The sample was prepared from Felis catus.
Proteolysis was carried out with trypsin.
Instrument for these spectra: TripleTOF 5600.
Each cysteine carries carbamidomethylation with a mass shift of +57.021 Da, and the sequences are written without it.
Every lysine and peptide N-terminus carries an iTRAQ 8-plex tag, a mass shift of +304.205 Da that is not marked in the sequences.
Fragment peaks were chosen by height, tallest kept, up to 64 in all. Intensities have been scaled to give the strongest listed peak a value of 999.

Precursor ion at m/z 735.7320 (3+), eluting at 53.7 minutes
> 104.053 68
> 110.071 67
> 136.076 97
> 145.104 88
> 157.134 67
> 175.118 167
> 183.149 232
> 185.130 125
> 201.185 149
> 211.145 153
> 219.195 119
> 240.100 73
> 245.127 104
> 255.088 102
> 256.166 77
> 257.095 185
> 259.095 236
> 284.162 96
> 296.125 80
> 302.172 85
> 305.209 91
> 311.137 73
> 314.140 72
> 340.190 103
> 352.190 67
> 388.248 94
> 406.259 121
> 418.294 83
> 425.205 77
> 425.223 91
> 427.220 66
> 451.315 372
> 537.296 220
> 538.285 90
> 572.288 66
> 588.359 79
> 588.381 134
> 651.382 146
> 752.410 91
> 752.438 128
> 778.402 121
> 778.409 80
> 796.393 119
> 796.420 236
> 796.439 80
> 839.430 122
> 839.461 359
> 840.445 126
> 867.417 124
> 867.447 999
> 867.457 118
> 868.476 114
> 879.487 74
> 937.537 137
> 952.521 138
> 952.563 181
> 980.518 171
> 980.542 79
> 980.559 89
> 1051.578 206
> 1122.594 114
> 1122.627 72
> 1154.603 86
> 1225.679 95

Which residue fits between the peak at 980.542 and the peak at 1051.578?
Gap of 71.036 observed, consistent with residue mass 71.037 for alanine (A).

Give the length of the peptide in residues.
18 residues in total.

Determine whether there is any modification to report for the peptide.
No, there is none to report.

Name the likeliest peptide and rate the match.
TMTTGAIAAMLSTILYSR (0.99)

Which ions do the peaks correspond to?
imm(M): 104.053
imm(Y): 136.076
y1: 175.118
y2-NH3: 245.127
internal AIA: 256.166
internal LST-H2O: 284.162
internal LST: 302.172
b1: 406.259
y3: 425.223
b2: 537.296
y5: 651.382
y6: 752.438
b5-H2O: 778.409
b5: 796.420
y7: 839.461
b6: 867.457
y8: 952.563
b7: 980.542
b8: 1051.578
b9: 1122.627
y10: 1154.603
y11: 1225.679

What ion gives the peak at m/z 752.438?
The m/z 752.438 peak is y6, meaning the last 6 residues (TILYSR), charge 1+.

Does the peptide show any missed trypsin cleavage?
Count: 0.

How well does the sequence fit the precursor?
Calculated m/z: 735.7357; error: -5.0 ppm.